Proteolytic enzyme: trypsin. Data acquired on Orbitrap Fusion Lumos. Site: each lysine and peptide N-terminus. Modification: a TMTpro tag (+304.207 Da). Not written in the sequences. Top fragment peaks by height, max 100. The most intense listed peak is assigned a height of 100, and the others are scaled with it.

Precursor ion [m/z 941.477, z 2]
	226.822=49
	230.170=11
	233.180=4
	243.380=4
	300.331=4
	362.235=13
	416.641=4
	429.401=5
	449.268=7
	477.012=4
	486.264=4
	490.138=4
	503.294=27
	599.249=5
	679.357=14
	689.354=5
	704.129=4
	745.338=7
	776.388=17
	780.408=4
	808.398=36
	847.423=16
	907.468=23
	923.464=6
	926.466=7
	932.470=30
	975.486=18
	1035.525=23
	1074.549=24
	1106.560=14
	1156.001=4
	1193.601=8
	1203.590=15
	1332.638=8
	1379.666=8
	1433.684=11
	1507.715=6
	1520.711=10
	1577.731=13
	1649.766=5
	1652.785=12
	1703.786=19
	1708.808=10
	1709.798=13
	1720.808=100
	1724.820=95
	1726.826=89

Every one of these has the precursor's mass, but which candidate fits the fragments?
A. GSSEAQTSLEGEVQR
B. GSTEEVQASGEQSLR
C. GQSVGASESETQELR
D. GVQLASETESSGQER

The answer is B. Matching b and y ions: 4 for A, 20 for B, 2 for C and 2 for D.

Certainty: 99%
Annotated peaks:
- b1, 362.235
- b2, 449.268
- y4-17, 486.264
- y4, 503.294
- b4, 679.357
- y6, 689.354
- y7, 776.388
- a5, 780.408
- b5, 808.398
- y8, 847.423
- b6, 907.468
- precursor-18^2, 932.470
- y9, 975.486
- b7, 1035.525
- y10, 1074.549
- b8, 1106.560
- b9, 1193.601
- y11, 1203.590
- y12, 1332.638
- b11, 1379.666
- y13, 1433.684
- b12, 1507.715
- y14, 1520.711
- b13-17, 1577.731